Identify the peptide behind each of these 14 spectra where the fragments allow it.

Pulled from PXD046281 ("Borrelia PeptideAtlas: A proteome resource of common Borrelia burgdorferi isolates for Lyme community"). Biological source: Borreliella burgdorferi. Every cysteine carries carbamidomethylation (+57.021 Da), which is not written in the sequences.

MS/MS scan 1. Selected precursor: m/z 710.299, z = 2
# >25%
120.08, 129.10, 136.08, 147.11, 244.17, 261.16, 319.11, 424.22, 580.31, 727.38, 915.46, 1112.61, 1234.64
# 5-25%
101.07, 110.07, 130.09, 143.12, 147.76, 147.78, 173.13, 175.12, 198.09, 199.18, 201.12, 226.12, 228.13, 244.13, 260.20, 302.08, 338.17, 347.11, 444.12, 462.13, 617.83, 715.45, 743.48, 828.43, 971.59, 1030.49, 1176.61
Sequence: unassigned

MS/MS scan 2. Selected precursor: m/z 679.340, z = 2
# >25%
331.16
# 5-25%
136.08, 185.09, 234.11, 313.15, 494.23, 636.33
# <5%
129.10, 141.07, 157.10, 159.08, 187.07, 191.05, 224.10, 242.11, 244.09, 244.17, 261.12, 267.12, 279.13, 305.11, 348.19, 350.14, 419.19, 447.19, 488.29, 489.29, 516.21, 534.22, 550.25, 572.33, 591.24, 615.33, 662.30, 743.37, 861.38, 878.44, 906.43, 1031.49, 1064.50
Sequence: unidentified

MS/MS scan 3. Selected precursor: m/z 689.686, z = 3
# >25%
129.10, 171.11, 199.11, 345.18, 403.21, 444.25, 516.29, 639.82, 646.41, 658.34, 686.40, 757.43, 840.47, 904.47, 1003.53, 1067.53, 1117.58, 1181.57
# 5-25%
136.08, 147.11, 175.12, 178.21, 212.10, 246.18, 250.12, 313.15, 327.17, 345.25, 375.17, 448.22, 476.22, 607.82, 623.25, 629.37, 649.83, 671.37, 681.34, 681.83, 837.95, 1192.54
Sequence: not identified

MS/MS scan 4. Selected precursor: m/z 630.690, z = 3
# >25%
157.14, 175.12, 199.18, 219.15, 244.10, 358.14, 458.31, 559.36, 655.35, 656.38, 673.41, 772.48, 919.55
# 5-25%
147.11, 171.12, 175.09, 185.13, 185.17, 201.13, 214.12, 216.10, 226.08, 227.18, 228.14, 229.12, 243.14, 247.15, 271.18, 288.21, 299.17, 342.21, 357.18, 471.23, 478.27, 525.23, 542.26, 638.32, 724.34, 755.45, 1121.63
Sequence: no peptide assigned

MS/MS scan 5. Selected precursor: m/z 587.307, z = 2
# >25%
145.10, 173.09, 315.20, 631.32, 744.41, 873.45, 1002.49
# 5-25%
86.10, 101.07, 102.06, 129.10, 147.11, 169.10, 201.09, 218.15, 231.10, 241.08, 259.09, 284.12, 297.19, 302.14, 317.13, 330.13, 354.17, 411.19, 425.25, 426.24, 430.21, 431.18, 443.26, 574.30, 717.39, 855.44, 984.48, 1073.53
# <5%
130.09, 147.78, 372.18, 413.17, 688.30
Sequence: MANLIKY(ph)IK
Reliability: 99%
Not ruled out: none
Calculated mass: 1172.6029 Da
Fragment matches: [(631.32, "y4"), (744.41, "y5"), (147.11, "y1"), (129.10, "y1-H2O"), (86.10, "immonium L/I"), (430.21, "b4"), (317.13, "b3"), (130.09, "y1-NH3")]

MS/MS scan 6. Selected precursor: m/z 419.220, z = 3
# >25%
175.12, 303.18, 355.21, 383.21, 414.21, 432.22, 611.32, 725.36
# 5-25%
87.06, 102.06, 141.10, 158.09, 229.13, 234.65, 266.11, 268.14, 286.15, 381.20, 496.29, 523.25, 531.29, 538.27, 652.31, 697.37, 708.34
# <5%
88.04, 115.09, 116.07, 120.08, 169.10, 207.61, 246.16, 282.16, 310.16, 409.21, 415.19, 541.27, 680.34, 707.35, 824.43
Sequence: unassigned

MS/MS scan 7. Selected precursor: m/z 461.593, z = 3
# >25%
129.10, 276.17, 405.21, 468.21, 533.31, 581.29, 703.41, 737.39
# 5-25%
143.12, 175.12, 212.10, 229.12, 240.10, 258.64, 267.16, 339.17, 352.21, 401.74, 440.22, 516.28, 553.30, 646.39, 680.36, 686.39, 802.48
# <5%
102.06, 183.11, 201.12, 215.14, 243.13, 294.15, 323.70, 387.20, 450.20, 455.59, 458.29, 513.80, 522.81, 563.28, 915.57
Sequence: no peptide assigned

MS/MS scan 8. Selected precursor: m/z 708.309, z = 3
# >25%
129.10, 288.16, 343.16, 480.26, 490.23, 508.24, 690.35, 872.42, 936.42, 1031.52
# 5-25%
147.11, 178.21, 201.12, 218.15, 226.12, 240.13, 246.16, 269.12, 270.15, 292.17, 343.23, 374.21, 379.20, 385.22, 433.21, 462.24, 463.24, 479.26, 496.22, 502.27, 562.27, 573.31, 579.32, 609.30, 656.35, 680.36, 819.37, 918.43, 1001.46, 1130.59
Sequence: unknown

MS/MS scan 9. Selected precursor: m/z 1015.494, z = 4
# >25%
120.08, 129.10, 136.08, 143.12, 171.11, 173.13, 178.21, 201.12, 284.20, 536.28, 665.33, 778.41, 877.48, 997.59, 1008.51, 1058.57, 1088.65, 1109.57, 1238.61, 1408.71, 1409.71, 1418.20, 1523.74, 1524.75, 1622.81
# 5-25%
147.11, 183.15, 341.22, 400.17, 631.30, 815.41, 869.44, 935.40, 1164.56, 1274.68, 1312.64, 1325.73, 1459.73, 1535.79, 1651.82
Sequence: none found

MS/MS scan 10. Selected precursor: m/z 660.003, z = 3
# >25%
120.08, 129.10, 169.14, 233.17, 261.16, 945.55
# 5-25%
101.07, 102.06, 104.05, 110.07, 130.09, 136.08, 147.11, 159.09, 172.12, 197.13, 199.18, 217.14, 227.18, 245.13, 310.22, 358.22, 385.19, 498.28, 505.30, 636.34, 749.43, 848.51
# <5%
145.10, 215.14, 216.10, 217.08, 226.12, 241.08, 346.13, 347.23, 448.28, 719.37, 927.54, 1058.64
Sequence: (ac)-T(ph)IS(ph)RFIIPVLMGTSLK
Reliability: 99%
Not ruled out: none
Calculated mass: 1976.9811 Da
Fragment matches: [(120.08, "immonium F"), (945.55, "y9"), (129.10, "y1-H2O"), (749.43, "y7"), (310.22, "internal IPV"), (104.05, "immonium M"), (147.11, "y1"), (505.30, "y5"), (636.34, "y6"), (130.09, "y1-NH3"), (498.28, "internal PVLMG"), (347.23, "y3"), (1058.64, "y10"), (448.28, "y4"), (927.54, "y9-H2O")]

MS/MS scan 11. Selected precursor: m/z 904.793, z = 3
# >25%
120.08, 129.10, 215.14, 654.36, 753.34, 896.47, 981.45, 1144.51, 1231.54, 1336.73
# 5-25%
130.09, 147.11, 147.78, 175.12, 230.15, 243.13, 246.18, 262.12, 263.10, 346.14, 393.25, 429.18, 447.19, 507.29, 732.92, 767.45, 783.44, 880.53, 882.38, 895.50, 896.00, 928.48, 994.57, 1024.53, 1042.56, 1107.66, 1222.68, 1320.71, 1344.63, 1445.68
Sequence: not identified

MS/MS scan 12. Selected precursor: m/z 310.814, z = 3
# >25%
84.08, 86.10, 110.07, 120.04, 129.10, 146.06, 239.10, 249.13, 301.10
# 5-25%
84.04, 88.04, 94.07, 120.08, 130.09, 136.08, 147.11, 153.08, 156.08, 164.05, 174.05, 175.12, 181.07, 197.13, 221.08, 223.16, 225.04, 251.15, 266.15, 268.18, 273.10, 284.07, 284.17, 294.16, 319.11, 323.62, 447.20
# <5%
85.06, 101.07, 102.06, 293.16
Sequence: not identified

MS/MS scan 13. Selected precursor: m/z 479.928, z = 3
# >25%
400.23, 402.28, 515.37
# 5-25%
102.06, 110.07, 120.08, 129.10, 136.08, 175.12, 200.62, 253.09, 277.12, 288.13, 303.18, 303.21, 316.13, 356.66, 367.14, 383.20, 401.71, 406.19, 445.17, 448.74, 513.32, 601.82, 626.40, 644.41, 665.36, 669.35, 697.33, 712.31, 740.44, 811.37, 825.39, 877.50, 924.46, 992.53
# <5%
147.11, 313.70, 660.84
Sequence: no peptide assigned

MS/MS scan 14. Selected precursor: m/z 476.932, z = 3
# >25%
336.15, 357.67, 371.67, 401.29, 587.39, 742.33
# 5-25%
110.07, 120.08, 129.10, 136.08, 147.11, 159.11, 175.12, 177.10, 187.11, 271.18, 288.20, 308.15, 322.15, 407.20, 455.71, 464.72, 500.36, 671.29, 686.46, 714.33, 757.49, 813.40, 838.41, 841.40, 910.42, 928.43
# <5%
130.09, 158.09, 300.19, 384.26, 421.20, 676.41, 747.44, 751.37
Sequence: unidentified